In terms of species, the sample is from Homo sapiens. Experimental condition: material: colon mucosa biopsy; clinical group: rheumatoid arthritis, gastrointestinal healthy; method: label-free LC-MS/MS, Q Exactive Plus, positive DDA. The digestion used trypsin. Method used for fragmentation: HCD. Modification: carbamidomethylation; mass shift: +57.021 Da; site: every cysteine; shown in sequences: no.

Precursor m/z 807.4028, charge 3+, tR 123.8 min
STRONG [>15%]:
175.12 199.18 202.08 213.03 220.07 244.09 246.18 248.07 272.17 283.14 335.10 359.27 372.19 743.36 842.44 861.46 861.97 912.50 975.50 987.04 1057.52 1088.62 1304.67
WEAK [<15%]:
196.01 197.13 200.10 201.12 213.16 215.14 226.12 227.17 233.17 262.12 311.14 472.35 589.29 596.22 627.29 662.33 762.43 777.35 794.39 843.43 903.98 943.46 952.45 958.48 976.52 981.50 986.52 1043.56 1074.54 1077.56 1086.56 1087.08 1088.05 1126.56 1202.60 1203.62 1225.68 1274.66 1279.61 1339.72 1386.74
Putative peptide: SCSNFTAQALNHGTETEVLLVK via the M+1 peak (prob. 90%)
Molecular formula: C103H167N29O36S
Monoisotopic mass: 2418.1849 Da
Share of listed intensity explained: 34%
From protein: Tripartite motif-containing protein 2 (TRIM2, Q9C040)
Observed mass: 2419.187 Da (M+1 peak)
Fragment matches: 248.07 [b2], 1088.62 [y10], 246.18 [y2], 220.07 [a2], 359.27 [y3], 912.50 [y17^2], 861.97 [y16^2], 372.19 [internal TAQA], 335.10 [b3], 1339.72 [y12], 1225.68 [y11], 596.22 [b5], 472.35 [y4], 1086.56 [y20^2], 903.98 [y17-17^2], 1077.56 [y20-18^2], 762.43 [y14^2]